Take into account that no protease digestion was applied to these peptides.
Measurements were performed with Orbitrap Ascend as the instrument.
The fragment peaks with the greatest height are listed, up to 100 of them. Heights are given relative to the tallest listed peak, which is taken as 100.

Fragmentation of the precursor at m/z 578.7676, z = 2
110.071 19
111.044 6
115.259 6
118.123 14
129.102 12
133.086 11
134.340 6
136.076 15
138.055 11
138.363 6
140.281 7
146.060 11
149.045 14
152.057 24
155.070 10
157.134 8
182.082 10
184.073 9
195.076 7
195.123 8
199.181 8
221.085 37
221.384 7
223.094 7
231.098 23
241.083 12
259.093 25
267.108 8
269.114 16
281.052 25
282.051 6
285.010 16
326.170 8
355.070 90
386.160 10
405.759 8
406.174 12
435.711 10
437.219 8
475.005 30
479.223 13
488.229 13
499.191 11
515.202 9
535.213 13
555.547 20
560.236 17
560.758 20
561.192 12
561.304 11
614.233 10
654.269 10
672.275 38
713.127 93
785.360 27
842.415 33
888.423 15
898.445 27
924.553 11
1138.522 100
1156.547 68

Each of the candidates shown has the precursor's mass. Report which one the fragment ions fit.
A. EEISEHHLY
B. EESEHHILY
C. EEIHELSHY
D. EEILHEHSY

Which one? D, EEILHEHSY. Matched ions (b and y): 5 for A, 4 for B, 6 for C and 10 for D.

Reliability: 99%
Explained peaks: [(672.275, "y5+"), (785.360, "y6+"), (898.445, "y7+"), (259.093, "b2+"), (231.098, "a2+"), (110.071, "Imm-H"), (269.114, "y2+"), (136.076, "Imm-Y"), (888.423, "b7+"), (535.213, "y4+"), (488.229, "b8++"), (479.223, "b8-H2O++"), (406.174, "y3+"), (241.083, "b2-H2O+"), (435.711, "b7-H2O++"), (182.082, "y1+"), (654.269, "y5-H2O+")]